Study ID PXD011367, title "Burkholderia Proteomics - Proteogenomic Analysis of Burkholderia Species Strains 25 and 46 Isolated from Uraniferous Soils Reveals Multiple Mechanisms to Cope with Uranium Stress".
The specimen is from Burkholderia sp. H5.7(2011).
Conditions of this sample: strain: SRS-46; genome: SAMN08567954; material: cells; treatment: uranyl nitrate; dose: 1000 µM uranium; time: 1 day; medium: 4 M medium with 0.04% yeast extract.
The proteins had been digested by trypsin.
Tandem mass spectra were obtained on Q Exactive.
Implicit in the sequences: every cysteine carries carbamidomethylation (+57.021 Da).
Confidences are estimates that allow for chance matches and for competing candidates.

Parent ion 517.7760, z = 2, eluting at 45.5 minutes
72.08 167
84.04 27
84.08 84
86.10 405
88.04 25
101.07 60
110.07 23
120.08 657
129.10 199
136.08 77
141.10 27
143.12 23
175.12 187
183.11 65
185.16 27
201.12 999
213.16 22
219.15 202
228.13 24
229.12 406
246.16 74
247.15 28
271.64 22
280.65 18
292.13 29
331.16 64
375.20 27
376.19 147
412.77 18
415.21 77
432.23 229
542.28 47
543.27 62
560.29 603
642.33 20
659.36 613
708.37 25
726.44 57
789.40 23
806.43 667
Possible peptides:
1) DLFVQWAR	99%
Theoretical neutral mass: 1033.5345 Da
Precursor error: +2.8 ppm
Intensity explained: 88%
Bond coverage: 6 of 7
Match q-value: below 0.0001
Precursor neutral mass: 1033.537 Da
Stretches of unproven order: D1-L2
Ions assigned: 201.12 (a2), 806.43 (y6), 120.08 (imm. F), 659.36 (y5), 560.29 (y4), 229.12 (b2), 86.10 (imm. L/I), 432.23 (y3), 219.15 (internal-FV-CO), 175.12 (y1), 72.08 (imm. V), 376.19 (b3), 415.21 (y3-NH3), 246.16 (y2), 543.27 (y4-NH3), 101.07 (imm. Q), 542.28 (y4-H2O), 247.15 (internal-FV), 84.04 (imm. Q-NH3), 375.20 (internal-FVQ), 88.04 (a1), 228.13 (internal-VQ), 642.33 (y5-NH3), 280.65 (y4++)